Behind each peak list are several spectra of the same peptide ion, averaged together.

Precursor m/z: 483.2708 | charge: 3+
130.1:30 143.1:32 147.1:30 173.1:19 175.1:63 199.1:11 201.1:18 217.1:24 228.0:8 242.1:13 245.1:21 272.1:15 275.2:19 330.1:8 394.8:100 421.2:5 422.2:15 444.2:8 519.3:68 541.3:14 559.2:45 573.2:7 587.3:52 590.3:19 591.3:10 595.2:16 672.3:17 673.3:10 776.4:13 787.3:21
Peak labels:
ion	m/z
y1	147.1
y2	275.2
y3	422.2
y4	519.3
y5	590.3
y7	776.4
b6	672.3
b7	787.3
b11^2+	587.3
y5-NH3	573.2
b5-H2O	541.3
b5 or y10^2+	559.2
Sequences that fit:
1. KAMVELDAAPFKK: almost certain, 99%
Modified residues: none
Calculated monoisotopic mass: 1446.7905 Da
Cleavages seen: 7 of 12
Order not fixed by the main ion series: K1-L6

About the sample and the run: The sample was sourced from Zea mays. Precursors were fragmented using HCD. The fragment scans are low resolution (about ±0.5 m/z).